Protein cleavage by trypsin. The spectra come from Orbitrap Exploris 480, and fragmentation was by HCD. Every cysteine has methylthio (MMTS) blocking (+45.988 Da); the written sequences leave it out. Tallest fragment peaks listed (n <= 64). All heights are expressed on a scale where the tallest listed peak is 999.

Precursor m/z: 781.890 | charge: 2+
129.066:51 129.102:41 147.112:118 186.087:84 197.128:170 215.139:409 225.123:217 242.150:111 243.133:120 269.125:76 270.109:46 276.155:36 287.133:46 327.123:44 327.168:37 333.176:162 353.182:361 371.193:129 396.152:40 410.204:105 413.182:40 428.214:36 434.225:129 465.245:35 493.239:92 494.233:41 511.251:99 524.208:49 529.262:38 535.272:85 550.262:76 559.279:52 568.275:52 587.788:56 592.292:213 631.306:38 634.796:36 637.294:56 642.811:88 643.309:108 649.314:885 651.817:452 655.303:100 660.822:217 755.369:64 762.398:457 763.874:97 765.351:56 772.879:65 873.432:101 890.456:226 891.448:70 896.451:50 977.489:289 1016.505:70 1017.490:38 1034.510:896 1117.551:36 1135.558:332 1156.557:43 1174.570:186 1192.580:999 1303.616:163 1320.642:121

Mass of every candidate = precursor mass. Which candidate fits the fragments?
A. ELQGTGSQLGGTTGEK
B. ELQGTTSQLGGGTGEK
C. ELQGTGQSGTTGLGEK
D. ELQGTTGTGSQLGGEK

It is A, ELQGTGSQLGGTTGEK. b and y ion matches: 19 for A, 14 for B, 15 for C and 13 for D.

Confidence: 99%
Annotation: 129.10 y1-H2O, 147.11 y1, 186.09 internal QG, 215.14 a2, 225.12 b2-H2O, 242.15 internal LQ, 243.13 b2, 269.13 internal QGT-H2O, 276.16 y2, 287.13 internal QGT, 333.18 y3, 353.18 b3-H2O, 371.19 b3, 410.20 b4-H2O, 428.21 b4, 434.23 y4, 511.25 b5-H2O, 529.26 b5, 535.27 y5, 559.28 y12-H2O²⁺, 587.79 y13-H2O²⁺, 592.29 y6, 631.31 y7-H2O, 649.31 y7, 651.82 y14-H2O²⁺, 655.30 b7-H2O, 660.82 y14²⁺, 762.40 y8, 772.88 precursor-H2O²⁺, 873.43 y9-NH3, 890.46 y9, 896.45 b9-H2O, 977.49 y10, 1016.51 y11-H2O, 1017.49 y11-NH3, 1034.51 y11, 1117.55 y12-H2O, 1135.56 y12, 1174.57 y13-H2O, 1192.58 y13, 1303.62 y14-NH3, 1320.64 y14